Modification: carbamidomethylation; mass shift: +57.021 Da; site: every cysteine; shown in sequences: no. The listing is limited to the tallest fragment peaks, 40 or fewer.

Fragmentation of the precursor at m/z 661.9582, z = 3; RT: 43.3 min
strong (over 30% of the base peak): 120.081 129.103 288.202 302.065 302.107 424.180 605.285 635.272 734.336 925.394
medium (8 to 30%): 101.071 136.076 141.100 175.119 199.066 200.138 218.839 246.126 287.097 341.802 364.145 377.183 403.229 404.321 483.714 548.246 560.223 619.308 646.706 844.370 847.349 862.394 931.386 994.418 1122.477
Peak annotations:
ion	m/z
y1 +R	175.12
y2 +L	288.20
y3 +D	403.23
y5 +SD	605.29
y6 +E	734.34
y7 +Q	862.39
b4	548.25
b5 +S	635.27
b7 +PD	847.35
b7^2+	424.18
b8 +F	994.42
b9 +Q	1122.48
y7-H2O	844.37
a2	246.13
imm Q	101.07
imm F	120.08
Ranked matches:
1. CIHHSPDFQQESDDLR, near certain
Chemical formula: C82H122N26O30S; Theoretical neutral mass: 1982.8541 Da; Precursor error: -0.7 ppm; Matched intensity: 57%; Backbone bonds with an ion: 10 of 15; Precursor neutral mass: 1982.853 Da

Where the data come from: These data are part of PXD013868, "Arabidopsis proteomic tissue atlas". Sample from Arabidopsis thaliana. Tissues homogenized, trypsin digested; full proteome fractionated by hydrophilic strong anion exchange (24 fractions), phosphopeptides IMAC-enriched and basic RP fractionated; native SEC (Superose 6, 80 fractions); DDA on Q Exactive HF. The sample: strain: Columbia-0; genotype: wild type. Proteins were subjected to digestion with trypsin. Data were collected with HCD fragmentation on Q Exactive HF.